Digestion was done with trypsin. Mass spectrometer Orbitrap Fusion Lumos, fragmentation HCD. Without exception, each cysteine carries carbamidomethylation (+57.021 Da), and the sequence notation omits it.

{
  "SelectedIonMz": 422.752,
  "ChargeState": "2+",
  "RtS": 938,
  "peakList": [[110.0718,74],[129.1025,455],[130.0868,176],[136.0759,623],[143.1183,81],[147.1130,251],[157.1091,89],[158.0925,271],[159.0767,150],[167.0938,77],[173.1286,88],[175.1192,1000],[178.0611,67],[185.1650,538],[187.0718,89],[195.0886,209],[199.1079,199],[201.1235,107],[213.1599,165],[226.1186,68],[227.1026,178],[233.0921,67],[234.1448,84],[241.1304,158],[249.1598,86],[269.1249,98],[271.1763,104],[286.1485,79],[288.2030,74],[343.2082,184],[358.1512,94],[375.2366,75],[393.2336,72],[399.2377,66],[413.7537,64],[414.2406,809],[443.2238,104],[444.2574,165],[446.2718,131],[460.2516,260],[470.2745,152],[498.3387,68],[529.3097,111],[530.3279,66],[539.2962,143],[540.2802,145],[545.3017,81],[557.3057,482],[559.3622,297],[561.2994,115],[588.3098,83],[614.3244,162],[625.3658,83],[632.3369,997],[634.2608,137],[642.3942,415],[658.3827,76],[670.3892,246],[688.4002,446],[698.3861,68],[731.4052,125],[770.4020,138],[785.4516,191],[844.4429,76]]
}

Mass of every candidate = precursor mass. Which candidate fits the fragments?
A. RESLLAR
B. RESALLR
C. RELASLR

The answer is RELASLR, option C. A count of matched b and y ions gives 5 for A, 7 for B and 11 for C.

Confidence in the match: 99%
Fragment assignments: 157.1091: y(1)-H2O | 158.0925: y(1)-NH3 | 175.1192: y(1) | 269.1249: b(2)-NH3 | 271.1763: y(2)-NH3 | 286.1485: b(2) | 288.2030: y(2) | 375.2366: y(3) | 399.2377: b(3) | 413.7537: p-H2O++ | 414.2406: p-NH3++ | 446.2718: y(4) | 470.2745: b(4) | 529.3097: a(5) | 539.2962: b(5)-H2O | 540.2802: b(5)-NH3 | 557.3057: b(5) | 559.3622: y(5) | 642.3942: a(6) | 670.3892: b(6) | 688.4002: y(6)